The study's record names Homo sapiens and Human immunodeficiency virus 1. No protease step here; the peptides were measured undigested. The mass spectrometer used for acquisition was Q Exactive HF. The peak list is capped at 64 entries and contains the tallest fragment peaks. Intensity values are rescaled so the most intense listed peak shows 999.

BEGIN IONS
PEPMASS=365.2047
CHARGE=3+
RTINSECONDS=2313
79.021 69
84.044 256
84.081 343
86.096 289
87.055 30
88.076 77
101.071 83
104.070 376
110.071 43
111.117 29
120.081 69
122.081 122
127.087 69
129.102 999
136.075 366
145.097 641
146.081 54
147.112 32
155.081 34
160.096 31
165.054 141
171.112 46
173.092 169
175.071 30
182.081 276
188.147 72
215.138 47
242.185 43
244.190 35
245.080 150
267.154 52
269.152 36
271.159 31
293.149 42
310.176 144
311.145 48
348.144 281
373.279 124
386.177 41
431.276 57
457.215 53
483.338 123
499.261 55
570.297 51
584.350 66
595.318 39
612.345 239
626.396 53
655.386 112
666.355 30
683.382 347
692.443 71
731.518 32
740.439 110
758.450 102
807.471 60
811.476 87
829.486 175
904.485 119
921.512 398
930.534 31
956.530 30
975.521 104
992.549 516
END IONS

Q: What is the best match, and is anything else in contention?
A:
#1 TANDRILKY (99%)

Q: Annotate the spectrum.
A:
182.081 → y1
310.176 → y2
692.443 → y5
807.471 → y6
921.512 → y7
992.549 → y8
173.092 → b2
293.149 → y2-17
904.485 → y7-17
975.521 → y8-17
155.081 → b2-18
145.097 → a2
386.177 → internal NDR
457.215 → internal ANDR
499.261 → internal NDRI
84.081 → imm K-17
86.096 → imm L/I
87.055 → imm N
136.075 → imm Y